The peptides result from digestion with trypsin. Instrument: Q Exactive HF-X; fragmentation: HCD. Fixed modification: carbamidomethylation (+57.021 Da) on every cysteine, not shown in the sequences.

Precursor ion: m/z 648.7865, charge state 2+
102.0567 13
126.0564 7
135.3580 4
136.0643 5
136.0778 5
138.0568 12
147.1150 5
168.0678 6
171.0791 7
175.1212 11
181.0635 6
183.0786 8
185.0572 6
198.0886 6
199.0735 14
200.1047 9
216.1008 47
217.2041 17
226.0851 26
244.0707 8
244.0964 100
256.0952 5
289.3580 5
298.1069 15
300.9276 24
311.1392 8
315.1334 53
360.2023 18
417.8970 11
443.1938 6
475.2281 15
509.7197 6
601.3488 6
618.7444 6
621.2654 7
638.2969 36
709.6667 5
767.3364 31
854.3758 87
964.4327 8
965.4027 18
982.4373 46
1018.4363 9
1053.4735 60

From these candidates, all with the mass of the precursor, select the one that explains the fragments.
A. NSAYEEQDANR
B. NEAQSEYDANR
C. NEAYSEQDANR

B. Ion matches (b and y): 3 for A, 11 for B and 7 for C.

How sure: 99%
Fragment annotation: 102.06 is imm. E, 136.08 is imm. Y, 175.12 is y1, 200.10 is int AQ, 216.10 is a2, 226.09 is b2-H2O, 244.10 is b2, 298.11 is b3-NH3, 311.14 is y5-NH3^2+, 315.13 is b3, 360.20 is y3, 443.19 is b4, 475.23 is y4, 621.27 is y5-NH3, 638.30 is y5, 767.34 is y6, 854.38 is y7, 964.43 is y8-H2O, 965.40 is y8-NH3, 982.44 is y8, 1053.47 is y9